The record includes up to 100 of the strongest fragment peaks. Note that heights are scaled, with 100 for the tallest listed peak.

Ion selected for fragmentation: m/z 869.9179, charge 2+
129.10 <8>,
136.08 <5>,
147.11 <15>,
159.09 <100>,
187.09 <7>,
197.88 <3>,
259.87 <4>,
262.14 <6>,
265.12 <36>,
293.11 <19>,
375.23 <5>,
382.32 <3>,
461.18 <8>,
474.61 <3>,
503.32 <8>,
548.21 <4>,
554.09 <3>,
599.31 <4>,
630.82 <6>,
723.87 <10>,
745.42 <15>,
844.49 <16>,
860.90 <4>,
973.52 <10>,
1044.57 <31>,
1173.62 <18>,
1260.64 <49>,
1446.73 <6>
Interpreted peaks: 147.11: y1; 262.14: y2; 375.23: y3; 503.32: y4; 745.42: y6; 844.49: y7; 973.52: y8; 1044.57: y9; 1173.62: y10; 1260.64: y11; 630.82: y11^2+; 1446.73: y12; 723.87: y12^2+; 293.11: b2; 129.10: y1-18; 461.18: b3-18; 548.21: b4-18; 265.12: a2; 860.90: prec-18^2+; 136.08: Y immonium; 159.09: W immonium
Proposed peptide: EYWSEAEVNQKLDK, 99%
Modified residues: none
Chemical formula: C77H115N19O27
Error: +0.2 ppm
Bond coverage: 11 of 13
Protein: Glutamate dehydrogenase (gdhA, A0A060HPJ2)
Protein positions: 361-374
Protein's organism: Nitrososphaera viennensis
Order not shown by the fragments: E1-Y2, N9-Q10

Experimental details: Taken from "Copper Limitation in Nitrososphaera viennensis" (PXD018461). Derived from Nitrososphaera viennensis EN76. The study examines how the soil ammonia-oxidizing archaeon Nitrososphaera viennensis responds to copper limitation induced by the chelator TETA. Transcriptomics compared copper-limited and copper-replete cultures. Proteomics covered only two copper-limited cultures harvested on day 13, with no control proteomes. Protease for the digest: trypsin. Spectra from Q Exactive Plus. These are deconvoluted peaks, so an ion of higher charge, the precursor included, can appear at its 1+ m/z.